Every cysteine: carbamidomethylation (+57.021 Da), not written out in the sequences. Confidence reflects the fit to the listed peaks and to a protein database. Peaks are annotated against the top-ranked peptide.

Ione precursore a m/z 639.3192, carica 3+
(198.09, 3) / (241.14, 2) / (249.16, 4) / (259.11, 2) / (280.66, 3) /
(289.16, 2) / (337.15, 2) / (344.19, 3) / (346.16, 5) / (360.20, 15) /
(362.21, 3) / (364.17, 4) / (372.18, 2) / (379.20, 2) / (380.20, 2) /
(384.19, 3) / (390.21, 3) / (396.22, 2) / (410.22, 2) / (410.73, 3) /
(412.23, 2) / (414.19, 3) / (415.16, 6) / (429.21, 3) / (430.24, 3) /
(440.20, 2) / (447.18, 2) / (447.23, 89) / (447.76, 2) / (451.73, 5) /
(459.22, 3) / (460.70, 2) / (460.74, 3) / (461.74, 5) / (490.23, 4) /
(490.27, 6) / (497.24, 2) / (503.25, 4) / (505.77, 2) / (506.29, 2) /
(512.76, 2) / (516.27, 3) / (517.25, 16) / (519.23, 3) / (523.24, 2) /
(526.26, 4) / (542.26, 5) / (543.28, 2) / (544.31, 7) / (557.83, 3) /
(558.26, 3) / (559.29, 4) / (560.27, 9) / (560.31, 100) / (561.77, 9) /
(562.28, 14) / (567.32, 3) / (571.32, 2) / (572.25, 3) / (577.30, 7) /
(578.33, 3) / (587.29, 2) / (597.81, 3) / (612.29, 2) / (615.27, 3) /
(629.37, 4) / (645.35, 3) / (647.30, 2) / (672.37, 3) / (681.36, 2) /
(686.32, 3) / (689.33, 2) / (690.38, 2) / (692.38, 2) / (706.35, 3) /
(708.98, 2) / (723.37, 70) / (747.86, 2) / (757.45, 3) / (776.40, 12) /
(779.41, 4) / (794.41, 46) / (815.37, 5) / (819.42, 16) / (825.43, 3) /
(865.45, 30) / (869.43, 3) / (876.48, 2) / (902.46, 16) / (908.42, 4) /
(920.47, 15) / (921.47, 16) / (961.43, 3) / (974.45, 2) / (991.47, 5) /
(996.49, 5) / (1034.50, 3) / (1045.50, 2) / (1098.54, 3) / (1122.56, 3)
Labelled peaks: 560.31 [y5+] | 447.23 [y4+] | 723.37 [y6+] | 794.41 [y7+] | 865.45 [y8+] | 819.42 [b7+] | 921.47 [b8+ 13C] | 902.46 [b8-H2O+] | 360.20 [y3+] | 920.47 [b8+] | 776.40 [y7-H2O+] | 560.27 [b5-NH3+] | 577.30 [b5+] | 490.27 [b4+] | 996.49 [y9+] | 490.23 [y9-NH3++] | 559.29 [b5-H2O+] | 362.21 [b3+] | 1122.56 [b10+] | 706.35 [y6-NH3+] | 280.66 [y5++] | 672.37 [b6-H2O+] | 429.21 [y4-H2O+] | 289.16 [y2+] | 543.28 [y5-NH3+] | 690.38 [b6+]
Best match: TIFQSIETMAAYISANR
Certainty: 0.99
Not ruled out: none
Modifications: none
Chemical formula: C84H134N22O27S
Theoretical neutral mass: 1914.9509 Da
Mass error: -7.9 ppm
Cleavages seen: 13 of 16
Precursor neutral mass: 1914.936 Da

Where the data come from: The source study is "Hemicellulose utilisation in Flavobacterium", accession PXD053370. Derived from Flavobacterium sp. F52. Experimental condition: strain: DSM2064 (UW101); material: whole cells; medium: minimal A medium with glucose. Proteolysis: trypsin. Recorded on Orbitrap Fusion.